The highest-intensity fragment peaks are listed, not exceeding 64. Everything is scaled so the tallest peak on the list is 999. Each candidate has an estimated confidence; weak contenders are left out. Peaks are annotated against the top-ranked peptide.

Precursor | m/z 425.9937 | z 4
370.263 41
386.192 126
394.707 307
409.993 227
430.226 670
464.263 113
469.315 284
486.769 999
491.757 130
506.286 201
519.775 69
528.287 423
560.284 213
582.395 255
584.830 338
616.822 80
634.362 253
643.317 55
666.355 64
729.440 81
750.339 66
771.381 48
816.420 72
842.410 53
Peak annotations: y6(2+) (394.71); y7(2+) (430.23); y8(2+) (486.77); y9(2+) (560.28); y10(2+) (616.82); y11(2+) (666.36); y12(3+) (506.29); b4 (469.32); b5 (582.40); b6 (729.44); y5-NH3 (643.32); y6-NH3 (771.38); y6-NH3(2+) (386.19); y7-NH3 (842.41); y9-CH4SO(2+) (528.29); y10-CH4SO(2+) (584.83); y11-CH4SO(2+) (634.36); p-CH4SO(4+) (409.99)
Leading candidate: AIK(cam)VIM(ox)LAQEEARR
Posterior probability: 20%
Close rivals: (cam)-AIKVIM(ox)LAQEEARR, 15%
Same sequence; the site is what is uncertain.
Neutral mass: 1699.946 Da

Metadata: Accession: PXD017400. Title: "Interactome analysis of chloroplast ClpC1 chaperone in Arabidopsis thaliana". In terms of species, the sample is from Arabidopsis thaliana. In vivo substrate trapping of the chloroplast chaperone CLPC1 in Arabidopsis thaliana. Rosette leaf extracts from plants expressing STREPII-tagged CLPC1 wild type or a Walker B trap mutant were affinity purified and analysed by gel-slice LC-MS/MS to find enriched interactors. Sample conditions: material: rosette leaf, StrepTactin affinity eluate. Digestion enzyme: trypsin. MS/MS acquired on Q Exactive.